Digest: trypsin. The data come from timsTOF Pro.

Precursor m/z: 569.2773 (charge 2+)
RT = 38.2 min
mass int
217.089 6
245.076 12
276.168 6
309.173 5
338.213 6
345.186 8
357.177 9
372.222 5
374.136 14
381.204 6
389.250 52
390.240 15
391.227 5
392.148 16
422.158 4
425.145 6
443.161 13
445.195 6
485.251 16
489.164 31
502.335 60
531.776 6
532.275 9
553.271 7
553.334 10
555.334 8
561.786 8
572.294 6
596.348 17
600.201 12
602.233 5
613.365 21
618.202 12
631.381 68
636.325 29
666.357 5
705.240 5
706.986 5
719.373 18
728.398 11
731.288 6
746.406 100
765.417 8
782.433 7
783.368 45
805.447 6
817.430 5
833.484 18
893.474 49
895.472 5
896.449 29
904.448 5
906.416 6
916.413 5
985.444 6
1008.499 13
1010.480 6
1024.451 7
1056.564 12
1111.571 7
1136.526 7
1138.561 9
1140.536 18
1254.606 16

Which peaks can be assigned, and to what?
245.076	b2
276.168	y2
372.222	y3-NH3
374.136	b3-H2O
389.250	y3
392.148	b3
489.164	b4-H2O
502.335	y4
613.365	y5-H2O
618.202	b5-H2O
631.381	y5
728.398	y6-H2O
731.288	b6-H2O
746.406	y6
893.474	y7
1008.499	y8

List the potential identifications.
1. EDFDELLTR | 99%

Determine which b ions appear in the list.
b2 and b3.

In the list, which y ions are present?
y2, y3, y4, y5, y6, y7 and y8.

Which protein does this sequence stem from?
Carbamoyl-phosphate synthase large subunit (SAMN05444388_10380, A0A1M7DXS4), residues 187 to 195 (other genes whose proteins hold it: 1).